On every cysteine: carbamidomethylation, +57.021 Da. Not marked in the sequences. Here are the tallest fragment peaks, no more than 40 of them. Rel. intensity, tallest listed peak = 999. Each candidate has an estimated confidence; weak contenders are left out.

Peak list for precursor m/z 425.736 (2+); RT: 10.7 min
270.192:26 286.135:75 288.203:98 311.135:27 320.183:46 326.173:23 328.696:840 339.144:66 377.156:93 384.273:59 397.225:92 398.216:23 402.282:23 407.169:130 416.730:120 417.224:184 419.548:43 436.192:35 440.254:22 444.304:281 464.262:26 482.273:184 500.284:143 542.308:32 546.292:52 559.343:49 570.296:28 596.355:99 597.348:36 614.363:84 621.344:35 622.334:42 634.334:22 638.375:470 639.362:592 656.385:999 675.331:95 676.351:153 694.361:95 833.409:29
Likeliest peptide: GHPDLRR
Est. probability: 0.90
PTMs: none
Chemical formula: C35H59N15O10
Monoisotopic mass: 849.4569 Da
Explained intensity: 75%
Backbone bonds with an ion: 4 of 6
Protein match: NADH-quinone oxidoreductase subunit C (nuoC, Q1D8S6)
Protein positions: 107-113
Protein's organism: Myxococcus xanthus
Cleavage: one end was not made by the enzyme
Annotated peaks: 270.192 [int LR], 320.183 [y(5)-NH3 2+], 326.173 [int PDL], 328.696 [y(5) 2+], 397.225 [y(6) 2+], 407.169 [b(4)], 416.730 [precursor-H2O 2+], 417.224 [precursor-NH3 2+], 444.304 [y(3)], 482.273 [int PDLR], 542.308 [y(4)-NH3], 638.375 [y(5)-H2O], 639.362 [y(5)-NH3], 656.385 [y(5)], 676.351 [b(6)]

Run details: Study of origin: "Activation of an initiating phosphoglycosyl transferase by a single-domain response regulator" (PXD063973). In terms of species, the sample is from Myxococcus xanthus DK 1622. Sample details: strain: DK1622 background; material: cells. Proteolysis was carried out with trypsin. Peptides were fragmented with HCD and the spectra were recorded on Orbitrap Exploris 480.